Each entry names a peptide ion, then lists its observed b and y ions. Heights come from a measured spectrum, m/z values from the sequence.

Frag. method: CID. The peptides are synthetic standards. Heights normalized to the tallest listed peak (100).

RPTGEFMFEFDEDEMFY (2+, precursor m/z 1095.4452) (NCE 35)
329.15 <2> y2
460.19 <1> y3
541.27 <5> b5
679.30 <3> b11²⁺
688.34 <5> b6
704.26 <2> y5
743.82 <1> b12²⁺
801.33 <11> b13²⁺
819.38 <12> b7
833.30 <1> y6
865.85 <35> b14²⁺
931.37 <58> b15²⁺
948.33 <3> y7
966.45 <18> b8
1004.91 <100> b16²⁺
1224.44 <4> y9
1242.56 <14> b10
1357.59 <7> b11
1371.51 <4> y10
1486.63 <7> b12
1502.55 <2> y11
1601.66 <4> b13
1730.70 <6> b14
1861.74 <9> b15

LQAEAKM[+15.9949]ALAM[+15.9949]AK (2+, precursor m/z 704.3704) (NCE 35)
242.15 <33> b2
365.19 <17> y3
436.22 <33> y4
583.80 <100> y11²⁺
620.34 <33> y6
641.36 <17> b6
647.83 <50> y12²⁺
767.38 <50> y7
895.47 <33> y8
966.51 <50> y9
972.52 <33> b9
1043.56 <17> b10
1095.55 <33> y10
1166.59 <83> y11

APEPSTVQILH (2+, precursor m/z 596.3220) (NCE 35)
169.10 <1> b2
269.16 <5> y2
298.14 <17> b3
382.24 <7> y3
399.23 <2> y7²⁺
447.76 <21> y8²⁺
482.22 <1> b5
510.30 <13> y4
512.28 <4> y9²⁺
560.80 <16> y10²⁺
583.27 <2> b6
609.37 <9> y5
682.34 <5> b7
710.42 <5> y6
797.45 <6> y7
810.40 <4> b8
894.50 <100> y8
923.48 <7> b9
1023.55 <13> y9
1036.57 <19> b10

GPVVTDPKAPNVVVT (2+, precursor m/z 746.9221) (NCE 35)
254.15 <1> b3
353.22 <3> b4
454.27 <3> b5
531.31 <1> y5
538.79 <1> b11²⁺
569.29 <11> b6
588.32 <15> b12²⁺
620.35 <1> y12²⁺
628.37 <8> y6
637.86 <64> b13²⁺
666.35 <1> b7
669.89 <2> y13²⁺
687.39 <100> b14²⁺
699.40 <2> y7
718.41 <4> y14²⁺
794.44 <2> b8
827.50 <2> y8
865.48 <6> b9
924.55 <12> y9
962.53 <1> b10
1039.58 <2> y10
1140.63 <3> y11
1175.64 <6> b12
1274.71 <6> b13

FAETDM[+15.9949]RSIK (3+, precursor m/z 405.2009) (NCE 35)
147.11 <1> y1
219.11 <19> b2
325.69 <44> y5²⁺
348.16 <5> b3
383.20 <2> y6²⁺
433.72 <16> y7²⁺
498.24 <100> y8²⁺
533.76 <53> y9²⁺
534.24 <37> b9²⁺
564.23 <10> b5

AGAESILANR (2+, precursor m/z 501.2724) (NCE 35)
175.12 <4> y1
200.10 <6> b3
289.16 <27> y2
329.15 <17> b4
360.20 <67> y3
401.72 <2> y7²⁺
416.18 <11> b5
437.24 <9> y8²⁺
465.75 <4> y9²⁺
473.28 <100> y4
529.26 <24> b6
586.37 <30> y5
642.35 <30> b7
673.40 <51> y6
713.38 <13> b8
802.44 <12> y7
827.43 <2> b9
873.48 <2> y8

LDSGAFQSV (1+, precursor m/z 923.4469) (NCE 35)
316.15 <2> b3
333.18 <5> y3
373.17 <1> b4
444.21 <9> b5
480.25 <14> y4
551.28 <2> y5
591.28 <41> b6
608.30 <9> y6
695.34 <29> y7
719.34 <100> b7
806.37 <73> b8
810.36 <3> y8

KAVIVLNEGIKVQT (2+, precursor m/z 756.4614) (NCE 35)
248.12 <4> y2
299.21 <3> b3
347.19 <3> y3
412.29 <11> b4
475.29 <19> y4
511.36 <19> b5
583.37 <5> b11²⁺
588.37 <3> y5
624.44 <25> b6
632.90 <24> b12²⁺
645.39 <13> y6
696.93 <100> b13²⁺
738.49 <15> b7
774.44 <4> y7
867.53 <15> b8
888.48 <19> y8
924.55 <6> b9
1001.56 <23> y9
1037.64 <47> b10
1100.63 <18> y10
1165.73 <17> b11
1213.72 <8> y11
1264.80 <29> b12
1312.78 <5> y12
1383.82 <5> y13

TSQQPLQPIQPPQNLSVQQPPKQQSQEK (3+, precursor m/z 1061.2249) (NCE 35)
445.20 <3> b4
535.29 <3> y9²⁺
655.34 <3> b6
747.36 <2> y6
756.39 <2> y13²⁺
783.40 <11> b7
982.51 <2> y17²⁺
993.54 <4> b9
1031.04 <59> y18²⁺
1069.56 <4> y9
1095.07 <2> y19²⁺
1121.59 <8> b10
1151.61 <2> y20²⁺
1200.14 <100> y21²⁺
1264.17 <5> y22²⁺
1320.71 <3> y23²⁺
1369.24 <45> y24²⁺
1424.75 <2> y12
1433.26 <1> y25²⁺

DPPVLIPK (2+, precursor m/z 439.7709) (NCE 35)
213.09 <21> b2
244.17 <20> y2
310.14 <2> b3
333.73 <34> y6²⁺
357.25 <6> y3
382.26 <12> y7²⁺
409.21 <6> b4
470.33 <4> y4
522.29 <5> b5
569.40 <5> y5
635.38 <22> b6
666.45 <100> y6

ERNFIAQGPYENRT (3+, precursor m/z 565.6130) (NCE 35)
274.13 <2> b4²⁺
276.17 <6> y2
330.68 <4> b5²⁺
341.66 <2> y5²⁺
366.20 <9> b6²⁺
390.21 <100> y3
400.19 <2> b3
418.70 <55> y7²⁺
430.22 <26> b7²⁺
458.74 <32> b8²⁺
482.73 <31> y8²⁺
507.26 <57> b9²⁺
518.25 <7> y9²⁺
519.25 <22> y4
547.26 <13> b4
574.79 <4> y10²⁺
588.79 <7> b10²⁺
653.31 <5> b11²⁺
660.35 <15> b5
682.32 <15> y5
710.34 <10> b12²⁺
731.38 <25> b6
779.37 <50> y6
788.39 <12> b13²⁺
836.39 <51> y7
859.44 <36> b7
916.46 <27> b8
964.45 <13> y8

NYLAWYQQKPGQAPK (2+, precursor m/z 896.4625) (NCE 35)
278.11 <7> b2
315.20 <7> y3
363.22 <2> y7²⁺
391.20 <33> b3
443.26 <2> y4
462.23 <16> b4
500.28 <4> y5
572.81 <7> y10²⁺
597.34 <100> y6
598.30 <18> b9²⁺
648.31 <13> b5
665.85 <24> y11²⁺
701.37 <27> y12²⁺
725.43 <39> y7
739.36 <1> b12²⁺
757.91 <33> y13²⁺
774.88 <3> b13²⁺
811.38 <16> b6
823.41 <3> b14²⁺
839.44 <10> y14²⁺
853.49 <20> y8
939.44 <8> b7
981.55 <31> y9
1067.49 <18> b8
1144.61 <80> y10
1195.59 <14> b9
1292.64 <2> b10
1330.69 <49> y11
1349.66 <1> b11
1401.73 <30> y12
1477.72 <10> b12
1514.81 <4> y13
1548.76 <20> b13

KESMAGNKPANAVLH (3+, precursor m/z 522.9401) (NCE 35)
156.08 <16> y1
258.14 <5> b2
269.16 <11> y2
345.18 <1> b3
361.20 <40> y7²⁺
368.23 <3> y3
423.71 <2> b8²⁺
425.25 <4> y8²⁺
439.27 <3> y4
472.24 <2> b9²⁺
476.22 <6> b4
482.27 <3> y9²⁺
507.76 <5> b10²⁺
510.78 <30> y10²⁺
546.30 <9> y11²⁺
547.25 <18> b5
553.31 <8> y5
564.78 <3> b11²⁺
600.30 <5> b12²⁺
604.28 <5> b6
611.82 <8> y12²⁺
624.35 <7> y6
649.83 <16> b13²⁺
655.34 <59> y13²⁺
706.37 <30> b14²⁺
718.32 <13> b7
719.86 <100> y14²⁺
721.40 <83> y7
846.41 <19> b8
849.49 <2> y8

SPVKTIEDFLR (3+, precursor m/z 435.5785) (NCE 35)
175.12 <15> y1
185.09 <17> b2
218.14 <4> y3²⁺
275.65 <6> y4²⁺
284.16 <6> b3
288.20 <23> y2
313.70 <4> b6²⁺
340.17 <4> y5²⁺
378.22 <27> b7²⁺
412.26 <4> b4
509.27 <4> b9²⁺
511.29 <38> y8²⁺
513.30 <2> b5
550.30 <67> y4
560.82 <100> y9²⁺
609.35 <27> y10²⁺
626.39 <10> b6
679.34 <25> y5
755.43 <6> b7
870.46 <4> b8
893.47 <8> y7